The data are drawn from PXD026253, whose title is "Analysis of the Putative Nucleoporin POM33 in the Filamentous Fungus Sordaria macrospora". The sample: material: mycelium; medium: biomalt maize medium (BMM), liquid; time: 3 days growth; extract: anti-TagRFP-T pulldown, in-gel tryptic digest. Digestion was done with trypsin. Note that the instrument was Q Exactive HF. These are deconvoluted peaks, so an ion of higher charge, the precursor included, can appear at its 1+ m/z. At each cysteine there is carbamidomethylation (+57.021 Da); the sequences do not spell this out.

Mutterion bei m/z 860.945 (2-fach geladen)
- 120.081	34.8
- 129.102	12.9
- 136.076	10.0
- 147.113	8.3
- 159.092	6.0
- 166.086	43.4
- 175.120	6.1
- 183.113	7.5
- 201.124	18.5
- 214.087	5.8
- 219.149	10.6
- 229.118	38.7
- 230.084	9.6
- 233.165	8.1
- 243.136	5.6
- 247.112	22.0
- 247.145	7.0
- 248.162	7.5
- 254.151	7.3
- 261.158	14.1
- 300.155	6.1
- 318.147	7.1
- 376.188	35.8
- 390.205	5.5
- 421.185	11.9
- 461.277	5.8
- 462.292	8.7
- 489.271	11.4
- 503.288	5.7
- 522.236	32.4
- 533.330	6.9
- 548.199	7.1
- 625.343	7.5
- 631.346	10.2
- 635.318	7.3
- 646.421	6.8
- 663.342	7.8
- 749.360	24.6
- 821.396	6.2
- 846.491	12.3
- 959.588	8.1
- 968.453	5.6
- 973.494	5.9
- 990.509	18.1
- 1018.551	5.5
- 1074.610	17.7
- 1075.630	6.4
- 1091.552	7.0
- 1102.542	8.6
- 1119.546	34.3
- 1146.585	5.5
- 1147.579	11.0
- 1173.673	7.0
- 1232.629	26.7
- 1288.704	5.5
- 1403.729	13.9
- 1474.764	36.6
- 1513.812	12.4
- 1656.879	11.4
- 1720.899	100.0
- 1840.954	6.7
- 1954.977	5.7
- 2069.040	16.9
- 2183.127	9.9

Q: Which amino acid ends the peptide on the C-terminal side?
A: Lysine (K).

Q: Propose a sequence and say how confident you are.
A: VM[Oxidation]ADDVDLAELATLTK - probable, 90%

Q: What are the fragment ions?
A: 147.113 y1, 248.162 y2, 462.292 y4, 533.330 y5, 646.421 y6, 846.491 y8, 959.588 y9, 1074.610 y10, 1173.673 y11, 1288.704 y12, 1403.729 y13, 1474.764 y14, 247.112 b2, 318.147 b3, 548.199 b5, 129.102 y1-H2O, 183.113 b2-CH4SO, 254.151 b3-CH4SO
Likely co-fragmented peptide: VEFLLEQINITCNK [z=2] - 229.118 b2, 261.158 y2, 376.188 b3, 421.185 y3, 489.271 b4, 522.236 y4, 635.318 y5, 749.360 y6, 990.509 y8, 1119.546 y9, 1232.629 y10